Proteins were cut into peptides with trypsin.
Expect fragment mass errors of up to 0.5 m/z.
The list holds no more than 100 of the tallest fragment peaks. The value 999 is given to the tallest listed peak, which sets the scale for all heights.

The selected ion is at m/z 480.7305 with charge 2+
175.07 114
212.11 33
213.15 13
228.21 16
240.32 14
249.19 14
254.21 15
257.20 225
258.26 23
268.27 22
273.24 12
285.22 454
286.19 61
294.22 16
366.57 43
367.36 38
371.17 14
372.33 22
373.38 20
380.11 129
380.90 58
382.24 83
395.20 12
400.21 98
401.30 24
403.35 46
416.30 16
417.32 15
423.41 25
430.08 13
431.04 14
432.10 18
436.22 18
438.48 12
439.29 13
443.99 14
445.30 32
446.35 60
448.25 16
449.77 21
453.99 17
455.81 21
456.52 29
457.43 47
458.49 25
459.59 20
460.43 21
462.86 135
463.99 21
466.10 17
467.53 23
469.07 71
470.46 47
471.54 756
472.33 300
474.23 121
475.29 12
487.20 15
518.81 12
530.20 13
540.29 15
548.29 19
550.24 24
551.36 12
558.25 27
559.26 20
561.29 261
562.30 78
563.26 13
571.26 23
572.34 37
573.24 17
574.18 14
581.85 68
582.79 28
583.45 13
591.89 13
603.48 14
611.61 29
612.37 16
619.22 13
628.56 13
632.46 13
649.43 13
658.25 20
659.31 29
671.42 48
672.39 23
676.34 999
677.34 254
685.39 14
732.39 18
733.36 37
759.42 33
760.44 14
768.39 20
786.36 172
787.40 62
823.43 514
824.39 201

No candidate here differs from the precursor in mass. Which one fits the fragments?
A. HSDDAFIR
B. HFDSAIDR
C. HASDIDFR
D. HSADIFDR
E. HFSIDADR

B, i.e. HFDSAIDR. Matched ions (b and y): 4 for A, 12 for B, 4 for C, 5 for D and 7 for E.

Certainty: 99%
Labelled peaks: 175.07 = y1; 257.20 = a2; 285.22 = b2; 382.24 = b3-H2O; 400.21 = b3; 401.30 = b3 M+1; 403.35 = y3; 471.54 = precursor-H2O^2+; 474.23 = y4; 475.29 = y4 M+1; 558.25 = b5; 561.29 = y5; 562.30 = y5 M+1; 659.31 = y6-NH3; 671.42 = b6; 672.39 = b6 M+1; 676.34 = y6; 677.34 = y6 M+1; 786.36 = b7; 787.40 = b7 M+1; 823.43 = y7; 824.39 = y7 M+1